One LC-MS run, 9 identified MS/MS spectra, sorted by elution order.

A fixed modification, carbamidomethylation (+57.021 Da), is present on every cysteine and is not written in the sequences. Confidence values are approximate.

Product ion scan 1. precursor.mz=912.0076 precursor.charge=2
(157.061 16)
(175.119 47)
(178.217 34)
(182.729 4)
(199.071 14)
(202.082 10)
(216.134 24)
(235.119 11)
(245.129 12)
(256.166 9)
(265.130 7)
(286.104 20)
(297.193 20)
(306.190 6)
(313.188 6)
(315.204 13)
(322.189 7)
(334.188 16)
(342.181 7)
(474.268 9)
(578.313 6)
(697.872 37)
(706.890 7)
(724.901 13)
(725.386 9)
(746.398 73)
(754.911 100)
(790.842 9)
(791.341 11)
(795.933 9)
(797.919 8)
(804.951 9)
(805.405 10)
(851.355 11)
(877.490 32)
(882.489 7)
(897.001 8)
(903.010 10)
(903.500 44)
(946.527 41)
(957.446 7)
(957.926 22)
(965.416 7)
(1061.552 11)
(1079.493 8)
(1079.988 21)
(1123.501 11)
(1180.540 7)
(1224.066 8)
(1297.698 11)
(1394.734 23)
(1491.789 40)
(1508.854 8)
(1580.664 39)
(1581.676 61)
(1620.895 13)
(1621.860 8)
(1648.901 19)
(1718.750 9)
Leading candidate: SKVPPPRDFHINLFR
Match confidence: good
Mass error: +0.2 ppm | Intensity explained: 52% | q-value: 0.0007 | Order not fixed by the main ion series: S1-K2, P4-R7, F9-L13
Fragment assignments:
175.119 → y1
216.134 → b2
297.193 → b3-H2O
315.204 → b3
322.189 → y2
697.872 → y11-NH3 2+
746.398 → y12-NH3 2+
754.911 → y12 2+
795.933 → y13-NH3 2+
877.490 → b8
903.010 → prec-H2O 2+
903.500 → prec-NH3 2+
946.527 → y7
1061.552 → y8
1394.734 → y11-NH3
1491.789 → y12-NH3
1620.895 → a14
1648.901 → b14

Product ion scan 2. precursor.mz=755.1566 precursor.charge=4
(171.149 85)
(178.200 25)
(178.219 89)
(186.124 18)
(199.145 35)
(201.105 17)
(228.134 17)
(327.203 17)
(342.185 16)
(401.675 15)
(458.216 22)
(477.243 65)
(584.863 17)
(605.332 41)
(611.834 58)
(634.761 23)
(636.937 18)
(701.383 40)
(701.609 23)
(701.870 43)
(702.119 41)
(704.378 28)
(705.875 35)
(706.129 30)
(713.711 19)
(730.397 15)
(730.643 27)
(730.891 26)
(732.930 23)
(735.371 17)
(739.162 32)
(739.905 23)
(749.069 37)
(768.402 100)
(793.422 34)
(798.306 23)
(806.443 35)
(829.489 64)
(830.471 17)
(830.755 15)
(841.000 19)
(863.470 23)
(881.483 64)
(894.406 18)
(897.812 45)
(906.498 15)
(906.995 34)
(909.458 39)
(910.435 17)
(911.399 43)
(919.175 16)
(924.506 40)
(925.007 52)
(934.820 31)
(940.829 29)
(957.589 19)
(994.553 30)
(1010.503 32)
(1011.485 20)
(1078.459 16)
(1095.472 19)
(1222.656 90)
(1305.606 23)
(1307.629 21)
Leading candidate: VVQGKEPAHLM[+15.9949]SLFGGKPMIIYKGGTSR
Match confidence: good
Mass error: -0.6 ppm | Intensity explained: 35% | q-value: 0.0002 | Order not fixed by the main ion series: G4-M11, S12-L13, F14-K17, P18-I20, G24-R28
Fragment assignments:
171.149 → a2
199.145 → b2
327.203 → b3
342.185 → int(PMI)
477.243 → y5
605.332 → y6
611.834 → y11 2+
739.162 → prec-CH4SO 4+
768.402 → y7
806.443 → y15 2+
863.470 → y8-H2O
881.483 → y8
897.812 → y25 3+
906.498 → y17 2+
1222.656 → y11

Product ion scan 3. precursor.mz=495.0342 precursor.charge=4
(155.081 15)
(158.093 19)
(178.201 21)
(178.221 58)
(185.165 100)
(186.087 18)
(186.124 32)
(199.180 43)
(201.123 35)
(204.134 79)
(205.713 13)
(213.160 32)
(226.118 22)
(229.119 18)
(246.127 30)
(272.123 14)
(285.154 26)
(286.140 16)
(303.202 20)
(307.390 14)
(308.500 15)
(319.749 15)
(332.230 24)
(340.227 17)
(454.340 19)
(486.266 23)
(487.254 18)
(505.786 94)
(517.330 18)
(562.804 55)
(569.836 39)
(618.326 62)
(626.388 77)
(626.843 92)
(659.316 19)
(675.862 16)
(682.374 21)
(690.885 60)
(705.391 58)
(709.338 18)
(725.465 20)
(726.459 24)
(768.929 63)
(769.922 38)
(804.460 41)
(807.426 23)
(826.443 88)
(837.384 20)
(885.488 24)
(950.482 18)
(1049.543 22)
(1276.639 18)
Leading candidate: KVLLDGVQNPRPEDLVGK
Match confidence: good
Mass error: +1.1 ppm | Intensity explained: 34% | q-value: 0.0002 | Order not fixed by the main ion series: K1-L4, D5-G6, P10-L15, G17-K18
Fragment assignments:
186.124 → y2-H2O
204.134 → y2
272.123 → int(DGV)
285.154 → int(GVQ)
286.140 → int(LDG)
303.202 → y3
454.340 → b4
505.786 → y9 2+
562.804 → y10 2+
618.326 → y11-NH3 2+
626.388 → b6
626.843 → y11 2+
725.465 → b7

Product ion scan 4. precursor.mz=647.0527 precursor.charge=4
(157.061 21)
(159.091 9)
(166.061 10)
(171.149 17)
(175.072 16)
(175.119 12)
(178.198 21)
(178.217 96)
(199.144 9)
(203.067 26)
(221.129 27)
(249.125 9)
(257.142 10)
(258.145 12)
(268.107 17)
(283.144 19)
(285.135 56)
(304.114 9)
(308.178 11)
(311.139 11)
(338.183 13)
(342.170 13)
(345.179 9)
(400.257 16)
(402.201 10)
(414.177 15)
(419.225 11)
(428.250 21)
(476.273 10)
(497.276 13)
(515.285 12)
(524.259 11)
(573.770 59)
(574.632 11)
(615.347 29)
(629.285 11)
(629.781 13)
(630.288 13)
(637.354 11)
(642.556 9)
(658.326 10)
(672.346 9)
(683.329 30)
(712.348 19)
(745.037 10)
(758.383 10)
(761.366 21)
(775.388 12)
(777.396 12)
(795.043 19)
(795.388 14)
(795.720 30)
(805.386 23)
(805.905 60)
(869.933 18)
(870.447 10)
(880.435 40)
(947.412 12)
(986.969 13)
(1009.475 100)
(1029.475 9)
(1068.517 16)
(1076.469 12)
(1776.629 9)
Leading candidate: SDTFYSFKYEIKEGDCPVQSGK
Match confidence: good
Mass error: +1.0 ppm | Intensity explained: 19% | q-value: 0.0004 | Order not fixed by the main ion series: S1-D2, Y5-K8, Y9-K12, G14-D15, P17-V18, Q19-K22
Fragment assignments:
175.072 → a2
203.067 → b2
304.114 → b3
308.178 → y6 2+
402.201 → y4-NH3
419.225 → y4
615.347 → y6
642.556 → prec-H2O 4+
712.348 → y18 3+
761.366 → y19 3+
775.388 → y7
795.043 → y20 3+
805.386 → y14 2+
947.412 → y9
1076.469 → y10

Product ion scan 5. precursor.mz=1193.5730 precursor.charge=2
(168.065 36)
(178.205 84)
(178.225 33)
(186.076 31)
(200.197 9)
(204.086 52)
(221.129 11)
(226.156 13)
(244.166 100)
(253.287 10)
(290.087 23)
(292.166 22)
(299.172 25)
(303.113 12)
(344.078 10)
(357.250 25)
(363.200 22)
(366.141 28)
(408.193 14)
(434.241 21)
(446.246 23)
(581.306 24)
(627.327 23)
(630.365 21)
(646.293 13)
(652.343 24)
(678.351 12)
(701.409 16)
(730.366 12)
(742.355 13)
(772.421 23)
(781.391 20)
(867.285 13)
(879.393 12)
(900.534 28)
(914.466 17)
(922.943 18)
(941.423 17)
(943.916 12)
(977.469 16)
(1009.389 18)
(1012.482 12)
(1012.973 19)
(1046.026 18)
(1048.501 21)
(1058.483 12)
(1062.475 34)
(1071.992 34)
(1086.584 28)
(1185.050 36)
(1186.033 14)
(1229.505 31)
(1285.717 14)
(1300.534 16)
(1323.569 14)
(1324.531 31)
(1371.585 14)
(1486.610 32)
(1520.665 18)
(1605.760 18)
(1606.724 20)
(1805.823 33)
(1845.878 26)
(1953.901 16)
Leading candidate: YKAAFAECCQAADKAACLLPK
Match confidence: firm
Mass error: +1.5 ppm | Intensity explained: 43% | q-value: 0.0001 | Order not fixed by the main ion series: Y1-K2, K14-A15, C17-L18, P20-K21
Fragment assignments:
226.156 → y2-H2O
244.166 → y2
292.166 → b2
303.113 → int(AAC)
357.250 → y3
363.200 → b3
434.241 → b4
581.306 → b5
630.365 → y5
652.343 → b6
701.409 → y6
781.391 → b7
900.534 → y8
941.423 → b8
1012.482 → y18 2+
1071.992 → b19 2+
1086.584 → y10
1185.050 → prec-NH3 2+
1229.505 → b10
1285.717 → y12
1300.534 → b11
1371.585 → b12
1486.610 → b13
1605.760 → y14
1805.823 → y16

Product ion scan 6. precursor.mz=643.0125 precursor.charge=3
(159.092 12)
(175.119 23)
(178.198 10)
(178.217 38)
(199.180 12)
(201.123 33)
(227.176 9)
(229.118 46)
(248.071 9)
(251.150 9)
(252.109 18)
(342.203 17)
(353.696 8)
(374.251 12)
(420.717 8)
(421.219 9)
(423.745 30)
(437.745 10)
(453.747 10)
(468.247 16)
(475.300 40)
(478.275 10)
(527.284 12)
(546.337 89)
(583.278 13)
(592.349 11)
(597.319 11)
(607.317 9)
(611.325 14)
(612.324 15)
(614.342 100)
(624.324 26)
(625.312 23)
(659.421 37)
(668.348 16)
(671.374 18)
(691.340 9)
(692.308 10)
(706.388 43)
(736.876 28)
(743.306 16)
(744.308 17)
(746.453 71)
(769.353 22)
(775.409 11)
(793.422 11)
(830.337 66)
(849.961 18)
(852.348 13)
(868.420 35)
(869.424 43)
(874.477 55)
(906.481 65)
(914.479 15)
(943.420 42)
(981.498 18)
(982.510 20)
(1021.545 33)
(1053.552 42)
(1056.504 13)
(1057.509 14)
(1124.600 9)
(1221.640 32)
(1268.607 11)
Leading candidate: VELLHNPAFCSLATAKR
Match confidence: firm
Mass error: +0.6 ppm | Intensity explained: 57% | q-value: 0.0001 | Order not fixed by the main ion series: A15-K16
Fragment assignments:
175.119 → y1
199.180 → int(LL-CO)
201.123 → a2
227.176 → int(LL)
229.118 → b2
248.071 → int(CS)
251.150 → int(LH)
252.109 → int(HN)
342.203 → b3
353.696 → b6 2+
374.251 → y3
437.745 → b8 2+
453.747 → y8 2+
475.300 → y4
478.275 → int(LLHN)
527.284 → y9 2+
546.337 → y5
592.349 → b5
611.325 → y11 2+
659.421 → y6
668.348 → y12 2+
691.340 → b12 2+
706.388 → b6
736.876 → y13 2+
746.453 → y7
793.422 → y14 2+
849.961 → y15 2+
874.477 → b8
906.481 → y8
914.479 → y16 2+
1021.545 → b9
1053.552 → y9
1124.600 → y10
1221.640 → y11
1268.607 → b11
Probably co-isolated: YSFKDQVLISCDTGYK/3 at m/z 641.98, with y4 468.247, y6 743.306, b6 769.353, y7 830.337, b7 868.420, y8 943.420, y9 1056.504

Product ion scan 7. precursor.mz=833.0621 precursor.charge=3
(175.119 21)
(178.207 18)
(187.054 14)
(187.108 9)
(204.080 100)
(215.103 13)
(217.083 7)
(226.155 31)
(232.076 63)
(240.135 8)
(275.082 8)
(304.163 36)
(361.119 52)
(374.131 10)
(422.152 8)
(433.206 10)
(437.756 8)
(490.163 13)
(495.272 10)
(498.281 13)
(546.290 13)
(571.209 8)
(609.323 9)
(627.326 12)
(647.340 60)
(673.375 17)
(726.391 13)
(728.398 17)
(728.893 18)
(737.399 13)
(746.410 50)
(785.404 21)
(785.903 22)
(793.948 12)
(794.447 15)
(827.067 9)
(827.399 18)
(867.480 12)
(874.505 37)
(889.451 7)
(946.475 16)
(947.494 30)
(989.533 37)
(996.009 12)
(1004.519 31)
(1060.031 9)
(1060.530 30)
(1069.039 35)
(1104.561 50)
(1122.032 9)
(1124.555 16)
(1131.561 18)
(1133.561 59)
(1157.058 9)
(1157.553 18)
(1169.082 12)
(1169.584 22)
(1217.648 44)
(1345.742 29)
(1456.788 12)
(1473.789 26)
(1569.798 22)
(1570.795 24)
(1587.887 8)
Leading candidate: CAEENCFIQKLDDKVTLEER
Match confidence: firm
Mass error: +0.8 ppm | Intensity explained: 76% | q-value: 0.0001 | Order not fixed by the main ion series: none
Fragment assignments:
175.119 → y1
204.080 → a2
232.076 → b2
275.082 → int(NC)
304.163 → y2
361.119 → b3
422.152 → int(NCF)
433.206 → y3
437.756 → y7 2+
490.163 → b4
495.272 → y8 2+
546.290 → y4
609.323 → y10 2+
647.340 → y5
673.375 → y11 2+
728.398 → y6-H2O
728.893 → y12-NH3 2+
737.399 → y12 2+
746.410 → y6
793.948 → y13 2+
794.447 → y13 2+ M+1
827.067 → prec-H2O 3+
827.399 → prec-NH3 3+
867.480 → y14 2+
874.505 → y7
947.494 → y15 2+
989.533 → y8
996.009 → y16-NH3 2+
1004.519 → y16 2+
1060.031 → y17-H2O 2+
1060.530 → y17-NH3 2+
1069.039 → y17 2+
1104.561 → y9
1124.555 → y18-H2O 2+
1133.561 → y18 2+
1169.082 → y19 2+
1169.584 → y19 2+ M+1
1217.648 → y10
1345.742 → y11
1473.789 → y12

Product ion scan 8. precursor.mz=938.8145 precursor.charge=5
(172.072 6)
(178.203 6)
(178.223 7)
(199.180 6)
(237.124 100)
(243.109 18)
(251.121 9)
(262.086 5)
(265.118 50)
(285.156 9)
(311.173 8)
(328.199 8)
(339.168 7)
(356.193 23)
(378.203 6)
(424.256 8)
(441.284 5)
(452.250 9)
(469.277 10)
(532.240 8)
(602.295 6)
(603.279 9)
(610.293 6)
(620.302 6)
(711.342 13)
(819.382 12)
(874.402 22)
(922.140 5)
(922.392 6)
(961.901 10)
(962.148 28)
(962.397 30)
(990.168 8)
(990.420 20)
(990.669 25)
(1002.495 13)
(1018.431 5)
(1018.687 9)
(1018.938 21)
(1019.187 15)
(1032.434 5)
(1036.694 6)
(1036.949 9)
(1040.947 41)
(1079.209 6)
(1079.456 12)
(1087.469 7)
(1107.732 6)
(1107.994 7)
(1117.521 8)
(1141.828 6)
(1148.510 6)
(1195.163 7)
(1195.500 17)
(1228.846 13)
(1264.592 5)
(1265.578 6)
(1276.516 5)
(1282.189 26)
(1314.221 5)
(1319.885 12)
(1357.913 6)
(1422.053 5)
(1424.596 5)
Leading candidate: TYLGNALICTCYGGSRGFNCESKPEAEETCFDKYTGNTYR
Match confidence: good
Mass error: +1.2 ppm | Intensity explained: 56% | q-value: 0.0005 | Order not fixed by the main ion series: T1-Y2, G4-A6, G13-E21, S22-K23, P24-C30, G36-R40
Fragment assignments:
172.072 → int(GN)
237.124 → a2
243.109 → int(GNA)
262.086 → int(CT)
265.118 → b2
285.156 → int(LGN)
356.193 → int(LGNA)
378.203 → b3
532.240 → b5-NH3
602.295 → b6-H2O
603.279 → b6-NH3
610.293 → y5
620.302 → b6
711.342 → y6
874.402 → y7
1002.495 → y8
1032.434 → y17-NH3 2+
1040.947 → y17 2+
1087.469 → y28 3+
1117.521 → y9
1141.828 → y29 3+
1148.510 → y19 2+
1195.163 → y30 3+
1195.500 → y30 3+ M+1
1228.846 → y31 3+
1264.592 → y10
1282.189 → y32 3+
1319.885 → y33 3+

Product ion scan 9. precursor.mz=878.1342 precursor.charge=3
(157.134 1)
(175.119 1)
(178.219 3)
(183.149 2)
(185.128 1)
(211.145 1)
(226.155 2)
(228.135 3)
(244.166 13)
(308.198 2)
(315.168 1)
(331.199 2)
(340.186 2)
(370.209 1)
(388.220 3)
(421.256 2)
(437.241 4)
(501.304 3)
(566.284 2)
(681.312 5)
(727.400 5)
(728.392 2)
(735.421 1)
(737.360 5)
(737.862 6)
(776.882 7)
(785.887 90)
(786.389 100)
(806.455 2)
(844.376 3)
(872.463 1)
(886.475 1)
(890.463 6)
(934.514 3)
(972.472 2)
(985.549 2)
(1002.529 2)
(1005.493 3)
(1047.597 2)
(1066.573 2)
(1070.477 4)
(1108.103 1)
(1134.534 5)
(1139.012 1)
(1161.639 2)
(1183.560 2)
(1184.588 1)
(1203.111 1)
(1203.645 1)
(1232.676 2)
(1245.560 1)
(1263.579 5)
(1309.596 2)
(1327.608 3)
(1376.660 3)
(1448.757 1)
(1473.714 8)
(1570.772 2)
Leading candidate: VQSWKGSLVQASEANLQAAKDFVR
Match confidence: good
Mass error: +1.5 ppm | Intensity explained: 8% | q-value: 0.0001 | Order not fixed by the main ion series: V1-Q2, G6-L8, Q10-A11, S12-E13, A19-D21, F22-V23
Fragment assignments:
175.119 → y1
228.135 → b2
315.168 → b3
421.256 → y3
735.421 → y6
806.455 → y7
872.463 → prec-NH3 3+
886.475 → b8
934.514 → y8
985.549 → b9
1002.529 → y19 2+
1047.597 → y9
1066.573 → y20 2+
1161.639 → y10
1232.676 → y11
1448.757 → y13
Probably co-isolated: LAPPLEEDYPELGSPK/2 at m/z 877.95, with b2 185.128, y2 244.166, y3 331.199, y4 388.220, y5 501.304, y7 727.400, y8 890.463, y9 1005.493, y10 1134.534, y11 1263.579, y12 1376.660, y13 1473.714, y14 1570.772

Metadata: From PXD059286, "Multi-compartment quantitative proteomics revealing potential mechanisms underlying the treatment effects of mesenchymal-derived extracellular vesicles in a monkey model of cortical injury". The origin of the sample is Macaca mulatta. Recorded for this sample: material: depleted plasma; health: cortical injury of primary motor cortex; time: 14 days after injury (before second infusion). Digest: trypsin. The fragmentation method was HCD, and the measurements were made on Orbitrap Fusion Lumos.